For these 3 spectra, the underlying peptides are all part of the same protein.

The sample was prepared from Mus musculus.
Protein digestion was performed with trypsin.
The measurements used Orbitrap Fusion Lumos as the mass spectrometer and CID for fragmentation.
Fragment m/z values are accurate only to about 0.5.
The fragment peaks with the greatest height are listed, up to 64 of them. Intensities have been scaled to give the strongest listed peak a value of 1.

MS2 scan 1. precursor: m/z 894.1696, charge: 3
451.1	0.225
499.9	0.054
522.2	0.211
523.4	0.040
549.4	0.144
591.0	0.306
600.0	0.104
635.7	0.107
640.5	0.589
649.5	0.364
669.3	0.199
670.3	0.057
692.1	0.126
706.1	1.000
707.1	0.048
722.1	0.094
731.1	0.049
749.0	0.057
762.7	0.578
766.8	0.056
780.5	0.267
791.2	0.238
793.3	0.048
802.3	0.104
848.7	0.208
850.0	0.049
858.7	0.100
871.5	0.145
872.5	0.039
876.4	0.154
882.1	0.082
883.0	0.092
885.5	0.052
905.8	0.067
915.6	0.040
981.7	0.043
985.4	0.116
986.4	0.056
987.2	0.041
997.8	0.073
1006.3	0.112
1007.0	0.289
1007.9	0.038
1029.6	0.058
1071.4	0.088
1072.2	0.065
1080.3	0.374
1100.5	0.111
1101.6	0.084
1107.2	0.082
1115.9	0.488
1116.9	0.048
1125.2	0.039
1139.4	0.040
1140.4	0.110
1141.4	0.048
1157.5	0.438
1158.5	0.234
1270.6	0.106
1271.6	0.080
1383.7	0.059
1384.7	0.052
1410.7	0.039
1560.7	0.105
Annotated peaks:
mz,ion
451.1,y1
499.9,b6++
522.2,y2
523.4,y2 iso1
549.4,b7++
600.0,b8++
635.7,y8++
640.5,b9-H2O++
649.5,b9++
669.3,y3
670.3,y3 iso1
692.1,y9++
706.1,b10++
722.1,y16+++
762.7,b11++
791.2,b12++
848.7,b13++
871.5,y4
872.5,y4 iso1
985.4,y5
986.4,y5 iso1
1007.0,b15++
1080.3,b16++
1100.5,y6
1101.6,y6 iso1
1115.9,b17++
1139.4,y7-H2O
1140.4,y7-NH3
1141.4,y7-NH3 iso1
1157.5,y7
1158.5,y7 iso1
1270.6,y8
1271.6,y8 iso1
1383.7,y9
1384.7,y9 iso1
1410.7,b10
Call: [+304.2071]-LVHTNEVTVLLGDNW[+15.9949]FAK[+304.2071] (prob. 90%)

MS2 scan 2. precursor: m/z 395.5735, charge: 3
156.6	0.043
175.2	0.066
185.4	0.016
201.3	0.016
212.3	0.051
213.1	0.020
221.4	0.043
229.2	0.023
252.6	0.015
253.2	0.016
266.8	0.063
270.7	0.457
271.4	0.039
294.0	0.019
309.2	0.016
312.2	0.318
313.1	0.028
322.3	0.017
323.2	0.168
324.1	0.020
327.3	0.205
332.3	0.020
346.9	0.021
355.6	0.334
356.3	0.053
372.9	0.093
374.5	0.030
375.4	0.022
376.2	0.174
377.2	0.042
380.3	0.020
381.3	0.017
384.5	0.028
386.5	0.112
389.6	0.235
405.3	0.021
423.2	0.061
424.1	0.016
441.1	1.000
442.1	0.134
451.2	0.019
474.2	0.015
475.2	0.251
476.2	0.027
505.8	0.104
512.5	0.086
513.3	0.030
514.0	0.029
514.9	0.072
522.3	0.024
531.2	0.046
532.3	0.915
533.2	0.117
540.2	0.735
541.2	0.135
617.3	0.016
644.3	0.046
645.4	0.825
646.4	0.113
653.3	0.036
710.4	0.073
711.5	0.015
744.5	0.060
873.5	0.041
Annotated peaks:
mz,ion
156.6,y2++
270.7,y4++
312.2,y2
323.2,b4++
327.3,y5++
355.6,y6++
372.9,b5++
376.2,b1
377.2,b1 iso1
389.6,p-H2O+++
405.3,y7++
423.2,y3-H2O
424.1,y3-H2O iso1
441.1,y3
442.1,y3 iso1
475.2,b2
476.2,b2 iso1
505.8,b7++
522.3,y4-H2O
532.3,b3
533.2,b3 iso1
540.2,y4
541.2,y4 iso1
645.4,b4
646.4,b4 iso1
653.3,y5
710.4,y6
711.5,y6 iso1
744.5,b5
873.5,b6
Call: [+304.2071]-AVGLVEHR (prob. 99%)

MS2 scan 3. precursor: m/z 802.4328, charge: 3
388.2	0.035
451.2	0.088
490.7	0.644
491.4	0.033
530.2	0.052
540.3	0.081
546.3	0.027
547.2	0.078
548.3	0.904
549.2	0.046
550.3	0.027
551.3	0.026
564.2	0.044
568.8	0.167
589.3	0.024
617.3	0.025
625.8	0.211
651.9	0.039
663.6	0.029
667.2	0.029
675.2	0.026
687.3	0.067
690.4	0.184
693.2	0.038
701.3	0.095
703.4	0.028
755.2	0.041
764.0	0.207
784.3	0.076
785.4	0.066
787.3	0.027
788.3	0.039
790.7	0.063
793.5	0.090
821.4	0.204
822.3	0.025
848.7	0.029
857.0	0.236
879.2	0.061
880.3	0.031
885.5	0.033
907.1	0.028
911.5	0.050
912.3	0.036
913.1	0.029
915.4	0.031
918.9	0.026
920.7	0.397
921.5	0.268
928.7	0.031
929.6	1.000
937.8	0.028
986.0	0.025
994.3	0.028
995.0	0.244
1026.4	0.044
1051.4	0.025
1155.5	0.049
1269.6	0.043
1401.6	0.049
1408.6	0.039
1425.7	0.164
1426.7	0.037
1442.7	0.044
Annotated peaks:
mz,ion
451.2,y1
490.7,y3++
540.3,y4++
546.3,b5-H2O
548.3,y2
549.2,y2 iso1
564.2,b5
568.8,y5++
625.8,y6++
675.2,b6-H2O
690.4,y7++
693.2,b6
701.3,y13+++
764.0,y8++
821.4,y9++
857.0,y10++
879.2,b8
880.3,b8 iso1
929.6,b14++
995.0,y12++
1026.4,b9
1155.5,b10
1269.6,b11
1425.7,b13
1426.7,b13 iso1
Call: TSDIFEADFENGVK[+304.2071]PK[+304.2071] (prob. 99%)

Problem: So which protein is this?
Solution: Unconventional prefoldin RPB5 interactor (Uri1, Q3TLD5).

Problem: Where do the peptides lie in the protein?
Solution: LVHTNEVTVLLGDNWFAK (88-105), AVGLVEHR (111-118), TSDIFEADFENGVKPK (185-200).

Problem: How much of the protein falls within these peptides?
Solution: They account for 42 of the protein's 531 residues (8%).